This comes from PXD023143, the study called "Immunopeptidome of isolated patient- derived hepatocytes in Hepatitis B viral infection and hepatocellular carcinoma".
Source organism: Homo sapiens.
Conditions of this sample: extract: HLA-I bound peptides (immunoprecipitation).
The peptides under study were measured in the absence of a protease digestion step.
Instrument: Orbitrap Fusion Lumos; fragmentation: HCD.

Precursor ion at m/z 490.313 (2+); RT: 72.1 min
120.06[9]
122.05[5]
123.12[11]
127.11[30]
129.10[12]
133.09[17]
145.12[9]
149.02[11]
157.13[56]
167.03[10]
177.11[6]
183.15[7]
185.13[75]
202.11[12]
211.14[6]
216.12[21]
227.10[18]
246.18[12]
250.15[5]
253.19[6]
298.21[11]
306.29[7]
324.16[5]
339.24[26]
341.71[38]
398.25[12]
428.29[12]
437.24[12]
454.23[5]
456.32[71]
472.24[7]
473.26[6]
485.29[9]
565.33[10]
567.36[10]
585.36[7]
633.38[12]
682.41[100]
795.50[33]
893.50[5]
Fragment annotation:
246.18  y2 +KV
456.32  y4 +PL
585.36  y5 +E
682.41  y6 +P
341.71  y6++
795.50  y7 +L
398.25  y7++
185.13  b2 +AL
298.21  b3 +L
157.13  a2
183.15  internal LP-CO
211.14  internal LP
227.10  internal PE
324.16  internal PEP
339.24  internal PLK
437.24  internal LPEP
565.33  internal PEPLK
Call: ALLPEPLKV (confident)
Mods: none
Formula: C47H82N10O12
Taxon: Homo sapiens
Measured neutral mass: 978.611 Da
Residues the ladder does not order: A1-L2, P6-L7, K8-V9